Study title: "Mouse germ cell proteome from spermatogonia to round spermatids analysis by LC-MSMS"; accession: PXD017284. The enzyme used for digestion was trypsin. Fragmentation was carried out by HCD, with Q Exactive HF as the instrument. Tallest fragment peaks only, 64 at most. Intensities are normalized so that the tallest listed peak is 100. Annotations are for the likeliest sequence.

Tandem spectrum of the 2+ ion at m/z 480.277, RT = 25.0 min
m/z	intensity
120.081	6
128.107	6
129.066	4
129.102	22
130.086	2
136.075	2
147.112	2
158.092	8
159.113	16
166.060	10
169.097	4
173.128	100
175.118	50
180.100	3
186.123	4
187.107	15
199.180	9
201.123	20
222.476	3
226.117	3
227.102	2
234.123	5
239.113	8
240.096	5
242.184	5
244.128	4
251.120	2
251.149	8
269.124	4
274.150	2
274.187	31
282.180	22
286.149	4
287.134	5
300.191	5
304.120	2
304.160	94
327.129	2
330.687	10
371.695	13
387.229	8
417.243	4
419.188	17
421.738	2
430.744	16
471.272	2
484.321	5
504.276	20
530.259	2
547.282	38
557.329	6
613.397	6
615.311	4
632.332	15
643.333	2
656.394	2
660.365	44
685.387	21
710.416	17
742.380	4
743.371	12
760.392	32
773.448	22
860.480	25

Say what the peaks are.
175.118 y1 +R, 304.160 y2 +E, 419.188 y3 +D, 547.282 y4 +K, 660.365 y5 +L, 330.687 y5^2, 773.448 y6 +L, 387.229 y6^2, 860.480 y7 +S, 430.744 y7^2, 187.107 b2 +VS, 300.191 b3 +L, 656.394 b6 +LKD, 158.092 y1-NH3, 286.149 y2-H2O, 287.134 y2-NH3, 530.259 y4-NH3, 643.333 y5-NH3, 421.738 y7-H2O^2, 169.097 b2-H2O, 282.180 b3-H2O, 159.113 a2, 471.272 p-H2O^2, 173.128 SL-CO internal, 201.123 SL internal, 242.184 LK internal, 244.128 KD internal

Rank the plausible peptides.
VSLLKDER (prob. 99%)

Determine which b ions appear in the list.
b2, b3 and b6.

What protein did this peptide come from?
U3 small nucleolar ribonucleoprotein protein MPP10 (Mphosph10, Q810V0), residues 628 to 635.

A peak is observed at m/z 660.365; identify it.
m/z 660.365 is y5: the last 5 residues (LKDER), charge 1+.

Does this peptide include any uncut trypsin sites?
Yes; the enzyme missed 1, after K5.